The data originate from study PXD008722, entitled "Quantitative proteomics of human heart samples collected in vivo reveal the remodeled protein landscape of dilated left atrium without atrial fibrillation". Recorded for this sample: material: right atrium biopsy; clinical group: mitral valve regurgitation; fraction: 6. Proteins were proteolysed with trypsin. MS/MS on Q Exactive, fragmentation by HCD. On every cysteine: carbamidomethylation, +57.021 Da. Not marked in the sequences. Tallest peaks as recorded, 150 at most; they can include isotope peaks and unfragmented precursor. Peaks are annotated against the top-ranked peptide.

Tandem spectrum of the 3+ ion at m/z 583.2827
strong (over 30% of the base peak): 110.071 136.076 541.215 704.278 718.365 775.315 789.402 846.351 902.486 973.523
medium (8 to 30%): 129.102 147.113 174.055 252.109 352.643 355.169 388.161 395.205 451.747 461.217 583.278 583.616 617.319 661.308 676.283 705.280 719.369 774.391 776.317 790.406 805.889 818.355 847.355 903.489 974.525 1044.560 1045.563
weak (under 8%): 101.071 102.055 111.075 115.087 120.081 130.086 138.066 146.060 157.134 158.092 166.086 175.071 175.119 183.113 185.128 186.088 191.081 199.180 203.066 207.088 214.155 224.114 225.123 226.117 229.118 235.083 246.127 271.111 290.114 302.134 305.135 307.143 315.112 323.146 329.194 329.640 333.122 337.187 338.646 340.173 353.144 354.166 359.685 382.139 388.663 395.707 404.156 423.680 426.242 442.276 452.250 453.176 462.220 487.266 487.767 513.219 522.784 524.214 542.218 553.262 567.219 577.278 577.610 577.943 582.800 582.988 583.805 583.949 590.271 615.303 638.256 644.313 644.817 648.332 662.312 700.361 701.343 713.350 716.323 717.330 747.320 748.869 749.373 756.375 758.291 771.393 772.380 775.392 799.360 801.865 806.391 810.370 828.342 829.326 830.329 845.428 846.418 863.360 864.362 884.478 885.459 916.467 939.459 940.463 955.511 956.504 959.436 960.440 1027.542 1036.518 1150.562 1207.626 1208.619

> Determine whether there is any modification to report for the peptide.
Modified: yes (dioxidation on W4).

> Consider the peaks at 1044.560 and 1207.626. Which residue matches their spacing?
The step is 163.066; tyrosine (Y) has residue mass 163.063 and matches it.

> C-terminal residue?
K, lysine.

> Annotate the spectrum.
- 789.402: y_7
- 110.071: immonium H
- 846.351: b_7
- 902.486: y_8
- 775.315: b_6
- 704.278: b_5
- 718.365: y_6
- 136.076: immonium Y
- 541.215: b_4
- 973.523: y_9
- 583.278: precursor^3
- 790.406: y_7 iso1
- 252.109: b_2
- 903.489: y_8 iso1
- 583.616: precursor^3 iso1
- 461.217: y_4
- 847.355: b_7 iso1
- 1044.560: y_10
- 974.525: y_9 iso1
- 129.102: y_1-H2O
- 451.747: y_8^2
- 776.317: b_6 iso1
- 705.280: b_5 iso1
- 147.113: y_1
- 719.369: y_6 iso1
- 388.161: b_6^2
- 352.643: b_5^2
- 805.889: y_14^2
- 818.355: a_7
- 395.205: y_7^2
- 617.319: y_5
- 676.283: a_5
- 1045.563: y_10 iso1
- 748.869: y_13^2
- 157.134: internal AL-CO
- 542.218: b_4 iso1
- 130.086: y_1-NH3
- 772.380: y_7-NH3
- 1207.626: y_11
- 404.156: internal NAW[Dioxidation]
- 959.436: b_8
- 487.266: y_9^2
- 644.313: b_11^2
- 806.391: y_14^2 iso1
- 771.393: y_7-H2O
- 235.083: b_2-NH3
- 577.610: precursor-NH3^3
- 829.326: b_7-NH3
- 323.146: b_3
- 423.680: b_7^2
- 747.320: a_6
- 290.114: y_2-NH3
- 885.459: y_8-NH3
- 453.176: internal AW[Dioxidation]Y
- 452.250: y_8^2 iso1
- 1208.619: y_11 iso1
- 758.291: b_6-NH3
- 577.278: precursor-H2O^3
- 305.135: b_3-H2O
- 353.144: b_5^2 iso1
- 395.707: y_7^2 iso1
- 185.128: internal AL
- 577.943: precursor-NH3^3 iso1
- 388.663: b_6^2 iso1
- 884.478: y_8-H2O
- 522.784: y_10^2
- 307.143: y_2
- 462.220: y_4 iso1
- 329.194: internal ATR
- 700.361: y_6-H2O
- 749.373: y_13^2 iso1
- 186.088: internal NA
- 956.504: y_9-NH3
- 701.343: y_6-NH3
- 583.949: precursor^3 iso2
- 158.092: internal NA-CO
- 315.112: internal PGC
- 271.111: b_4^2
- 359.685: y_6^2
- 1027.542: y_10-NH3
- 828.342: b_7-H2O
- 487.767: y_9^2 iso1
- 224.114: a_2
- 426.242: internal ATRP
- 567.219: internal NAW[Dioxidation]Y
- 111.075: immonium H iso1
- 960.440: b_8 iso1
- 442.276: internal LATR
- 513.219: a_4
- 524.214: internal AW[Dioxidation]YA
- 830.329: b_7-NH3 iso1
- 644.817: b_11^2 iso1
- 955.511: y_9-H2O
- 713.350: y_12^2
- 382.139: internal W[Dioxidation]Y

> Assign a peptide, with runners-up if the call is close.
HNAW[Dioxidation]YAALATRPGCK
How sure: probable, 90%

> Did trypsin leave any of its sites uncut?
No site was missed.

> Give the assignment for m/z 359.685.
That's y_6^2 at m/z 359.685, in other words the last 6 residues (TRPGCK), charge 2+.